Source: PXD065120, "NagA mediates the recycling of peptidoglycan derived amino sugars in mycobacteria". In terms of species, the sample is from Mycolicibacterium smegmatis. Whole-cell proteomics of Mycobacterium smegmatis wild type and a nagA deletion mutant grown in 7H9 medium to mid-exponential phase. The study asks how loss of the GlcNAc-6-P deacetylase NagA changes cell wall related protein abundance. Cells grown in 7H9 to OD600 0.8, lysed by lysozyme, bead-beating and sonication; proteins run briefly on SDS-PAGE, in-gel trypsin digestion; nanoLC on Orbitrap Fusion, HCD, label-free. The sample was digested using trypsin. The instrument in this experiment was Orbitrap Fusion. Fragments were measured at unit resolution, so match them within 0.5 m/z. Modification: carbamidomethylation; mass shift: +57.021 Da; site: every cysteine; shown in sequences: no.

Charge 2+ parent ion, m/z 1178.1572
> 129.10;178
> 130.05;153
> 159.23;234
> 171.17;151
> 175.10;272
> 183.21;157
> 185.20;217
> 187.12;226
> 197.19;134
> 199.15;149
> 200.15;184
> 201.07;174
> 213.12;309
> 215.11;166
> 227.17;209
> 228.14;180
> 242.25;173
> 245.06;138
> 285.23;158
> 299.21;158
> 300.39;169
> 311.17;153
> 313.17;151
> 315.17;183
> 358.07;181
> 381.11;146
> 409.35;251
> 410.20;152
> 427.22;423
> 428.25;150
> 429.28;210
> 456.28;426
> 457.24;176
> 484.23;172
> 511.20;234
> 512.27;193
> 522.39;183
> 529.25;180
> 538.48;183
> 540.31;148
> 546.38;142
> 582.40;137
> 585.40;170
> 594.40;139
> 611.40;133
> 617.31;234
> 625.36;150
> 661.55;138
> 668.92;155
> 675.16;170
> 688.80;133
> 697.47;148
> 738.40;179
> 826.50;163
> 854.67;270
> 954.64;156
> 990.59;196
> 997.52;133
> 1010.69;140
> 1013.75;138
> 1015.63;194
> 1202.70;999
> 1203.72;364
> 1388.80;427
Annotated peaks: y_1 +R (175.10) | y_6 (546.38) | y_7 +A (617.31) | y_10 +LFI (990.59) | y_12 +PD (1202.70) | y_13 +W (1388.80) | y_19++ (1015.63) | b_2 +VL (213.12) | b_4 +IT (427.22) | b_5 +I (540.31) | y_6-NH3 (529.25) | b_4-H2O (409.35) | b_5-H2O (522.39) | a_2 (185.20) | a_8 (826.50) | immonium W (159.23) | b_4 isotope (428.25) | y_12 isotope (1203.72)
Ranked matches: {"VLITIENAIWPDLFIAGGGISR": "99%"}
Modified residues: none
Molecular formula: C110H175N27O30
Mass error: +0.0 ppm
Precursor neutral mass: 2354.300 Da
Residues whose order the peaks leave open: V1-L2, E6-I9, P11-D12, L13-I15, G17-S21